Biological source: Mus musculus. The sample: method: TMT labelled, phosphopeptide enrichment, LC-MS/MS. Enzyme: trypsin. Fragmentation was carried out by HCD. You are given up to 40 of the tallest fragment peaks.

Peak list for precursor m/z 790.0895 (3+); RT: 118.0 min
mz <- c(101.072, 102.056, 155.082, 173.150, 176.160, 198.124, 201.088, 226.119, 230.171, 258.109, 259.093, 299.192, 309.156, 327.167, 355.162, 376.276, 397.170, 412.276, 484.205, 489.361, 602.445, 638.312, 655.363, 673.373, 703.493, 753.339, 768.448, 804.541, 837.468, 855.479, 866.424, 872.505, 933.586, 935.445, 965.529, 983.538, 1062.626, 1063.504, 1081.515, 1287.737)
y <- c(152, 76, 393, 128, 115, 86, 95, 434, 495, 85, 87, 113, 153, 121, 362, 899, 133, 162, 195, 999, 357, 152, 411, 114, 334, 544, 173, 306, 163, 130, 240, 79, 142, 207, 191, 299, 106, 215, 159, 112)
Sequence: (tmt)-S(ph)LQDLSQPGAEETTLLK(tmt)
Certainty: 99%
Mods: a TMT 6/10/11-plex tag on the N-terminus, phosphorylation on S1 and a TMT 6/10/11-plex tag on K17
Calculated monoisotopic mass: 2367.2340 Da
Explained intensity: 88%
Taxon: Mus musculus
Order not shown by the fragments: L2-Q3, S6-Q7, P8-A10
Peak annotations: imm(Q) = 101.072, imm(E) = 102.056, int PG = 155.082, int QP-CO = 198.124, int AE = 201.088, int QP = 226.119, intact tag = 230.171, int GAE = 258.109, int EE = 259.093, int PGAE = 355.162, y1 = 376.276, b1 = 397.170, b2-H3PO4 = 412.276, int PGAEE = 484.205, y2 = 489.361, y3 = 602.445, b3 = 638.312, b4-H3PO4 = 655.363, y4 = 703.493, b4 = 753.339, b5-H3PO4 = 768.448, y5 = 804.541, b6-H3PO4 = 855.479, b5 = 866.424, y6 = 933.586, b6-H2O = 935.445, b7-H3PO4 = 983.538, y7 = 1062.626, b7-H2O = 1063.504, b7 = 1081.515, y10 = 1287.737